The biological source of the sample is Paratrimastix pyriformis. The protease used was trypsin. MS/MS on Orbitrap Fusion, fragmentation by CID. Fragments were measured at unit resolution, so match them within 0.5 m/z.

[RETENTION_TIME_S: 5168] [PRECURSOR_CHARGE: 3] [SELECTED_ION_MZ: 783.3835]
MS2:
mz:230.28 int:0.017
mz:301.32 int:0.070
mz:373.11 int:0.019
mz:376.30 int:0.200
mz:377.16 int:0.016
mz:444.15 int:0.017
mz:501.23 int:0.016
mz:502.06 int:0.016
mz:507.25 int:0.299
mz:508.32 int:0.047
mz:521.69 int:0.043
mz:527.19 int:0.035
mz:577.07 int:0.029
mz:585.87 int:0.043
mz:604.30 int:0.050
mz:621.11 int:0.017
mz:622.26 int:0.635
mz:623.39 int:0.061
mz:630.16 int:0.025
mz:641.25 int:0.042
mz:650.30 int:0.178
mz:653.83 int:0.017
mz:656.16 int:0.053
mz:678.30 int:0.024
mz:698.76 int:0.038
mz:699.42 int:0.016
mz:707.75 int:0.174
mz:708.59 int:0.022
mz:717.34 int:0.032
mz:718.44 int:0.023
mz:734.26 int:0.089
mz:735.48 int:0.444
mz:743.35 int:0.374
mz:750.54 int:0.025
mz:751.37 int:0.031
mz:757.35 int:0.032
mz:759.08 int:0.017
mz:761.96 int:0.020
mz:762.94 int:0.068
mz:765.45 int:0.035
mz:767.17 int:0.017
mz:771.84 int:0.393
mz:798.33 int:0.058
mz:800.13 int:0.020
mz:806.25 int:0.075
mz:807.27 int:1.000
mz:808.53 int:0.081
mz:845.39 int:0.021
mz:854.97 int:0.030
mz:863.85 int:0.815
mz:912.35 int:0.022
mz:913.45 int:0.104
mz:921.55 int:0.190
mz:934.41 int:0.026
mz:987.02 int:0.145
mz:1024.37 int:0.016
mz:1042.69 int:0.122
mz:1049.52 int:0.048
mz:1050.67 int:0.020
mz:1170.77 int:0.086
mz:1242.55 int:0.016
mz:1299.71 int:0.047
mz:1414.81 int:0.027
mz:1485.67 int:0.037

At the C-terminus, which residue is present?
K, lysine.

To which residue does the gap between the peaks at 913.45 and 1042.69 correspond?
The separation is 129.24, consistent with glutamate (E) at residue mass 129.04.

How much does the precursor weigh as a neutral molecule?
2347.129 Da, i.e. (m/z − 1.00728) × 3.

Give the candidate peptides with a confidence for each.
(tmt)-APEEEQEQEDAGALDMK(tmt)
Confidence: 0.99

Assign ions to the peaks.
376.30: y1; 507.25: y2; 622.26: y3; 735.48: y4; 934.41: y7; 1049.52: y8; 301.32: b1; 527.19: b3; 656.16: b4; 913.45: b6; 1042.69: b7; 1170.77: b8; 585.87: b8^2; 1299.71: b9; 650.30: b9^2; 1414.81: b10; 707.75: b10^2; 1485.67: b11; 743.35: b11^2; 771.84: b12^2; 807.27: b13^2; 863.85: b14^2; 921.55: b15^2; 987.02: b16^2; 604.30: y3-18; 717.34: y4-18; 845.39: y6-18; 734.26: b11-18^2; 762.94: b12-18^2; 798.33: b13-18^2; 854.97: b14-18^2; 377.16: y1 iso1; 508.32: y2 iso1; 623.39: y3 iso1; 1050.67: y8 iso1